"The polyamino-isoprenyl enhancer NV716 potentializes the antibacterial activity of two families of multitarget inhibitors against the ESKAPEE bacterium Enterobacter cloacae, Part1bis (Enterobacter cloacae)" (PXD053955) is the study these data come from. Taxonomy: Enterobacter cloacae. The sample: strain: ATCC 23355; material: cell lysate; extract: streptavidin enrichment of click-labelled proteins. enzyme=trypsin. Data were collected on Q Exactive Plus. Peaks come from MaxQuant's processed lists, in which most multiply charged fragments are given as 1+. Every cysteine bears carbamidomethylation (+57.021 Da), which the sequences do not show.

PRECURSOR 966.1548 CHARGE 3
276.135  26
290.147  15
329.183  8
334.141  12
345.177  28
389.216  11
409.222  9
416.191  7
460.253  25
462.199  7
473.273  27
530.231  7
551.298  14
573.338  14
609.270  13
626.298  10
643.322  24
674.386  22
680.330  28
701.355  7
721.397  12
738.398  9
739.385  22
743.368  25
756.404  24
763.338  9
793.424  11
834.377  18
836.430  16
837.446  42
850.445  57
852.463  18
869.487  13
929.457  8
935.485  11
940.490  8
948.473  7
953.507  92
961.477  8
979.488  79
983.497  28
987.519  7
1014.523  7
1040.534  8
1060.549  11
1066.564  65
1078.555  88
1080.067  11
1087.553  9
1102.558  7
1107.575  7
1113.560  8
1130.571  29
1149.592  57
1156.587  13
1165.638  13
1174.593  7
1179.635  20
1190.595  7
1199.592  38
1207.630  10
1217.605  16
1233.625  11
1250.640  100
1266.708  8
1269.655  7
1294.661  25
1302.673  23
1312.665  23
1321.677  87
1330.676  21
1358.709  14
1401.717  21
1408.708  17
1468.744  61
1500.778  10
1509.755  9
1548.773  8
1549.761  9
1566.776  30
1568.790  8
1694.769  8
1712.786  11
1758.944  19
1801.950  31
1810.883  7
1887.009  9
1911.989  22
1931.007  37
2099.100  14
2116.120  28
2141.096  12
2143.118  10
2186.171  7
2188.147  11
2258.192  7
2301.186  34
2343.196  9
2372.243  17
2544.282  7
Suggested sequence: HLAK(+43.01)EVDFFSIGTNDLTQYTLAVDR 90%
Mods: carbamylation on K4
Theoretical neutral mass: 2895.4403 Da
Error: +0.8 ppm
Neutral mass: 2895.443 Da
Ions assigned:
290.147 → y2
389.216 → y3
460.253 → y4
573.338 → y5
674.386 → y6
837.446 → y7
1066.564 → y9
1179.635 → y10
1294.661 → y11
1408.708 → y12
1509.755 → y13
1566.776 → y14
721.397 → b6
836.430 → b7
983.497 → b8
1130.571 → b9
1217.605 → b10
1330.676 → b11
329.183 → y6-NH3^2
948.473 → y8-NH3
1548.773 → y14-H2O
1549.761 → y14-NH3
1199.592 → b10-H2O
1312.665 → b11-H2O